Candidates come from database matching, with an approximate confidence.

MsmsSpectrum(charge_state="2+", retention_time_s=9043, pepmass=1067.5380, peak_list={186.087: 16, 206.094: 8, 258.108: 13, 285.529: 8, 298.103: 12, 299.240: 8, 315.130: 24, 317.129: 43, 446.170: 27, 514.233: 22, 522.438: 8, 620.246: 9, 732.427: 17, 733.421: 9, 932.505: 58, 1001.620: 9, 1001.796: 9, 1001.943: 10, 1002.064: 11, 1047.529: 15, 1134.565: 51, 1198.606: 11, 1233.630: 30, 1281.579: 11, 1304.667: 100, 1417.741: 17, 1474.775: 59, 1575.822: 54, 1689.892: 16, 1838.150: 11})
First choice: MGQEITGIAVSDAETLETIR (99%)
Precursor error: -0.4 ppm | Intensity explained: 75% | Cleavages seen: 11 of 19 | Protein: Threonine synthase (thrC, Q8KAW6) | Protein positions: 326-345 | Species: Chlorobaculum tepidum
What each peak is: y6 (732.427), y8 (932.505), y9 (1047.529), y10 (1134.565), y11 (1233.630), y12 (1304.667), y13 (1417.741), y14 (1474.775), y15 (1575.822), b3 (317.129), b4 (446.170), int(GQ) (186.087), int(QE) (258.108), int(GQE) (315.130)

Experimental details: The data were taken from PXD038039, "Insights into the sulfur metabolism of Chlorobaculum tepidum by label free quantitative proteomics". The origin of the sample is Chlorobaculum tepidum TLS. Recorded for this sample: material: whole cell lysate; time: 40 hours post incubation. Protein digestion was performed with trypsin. Fragmentation | HCD.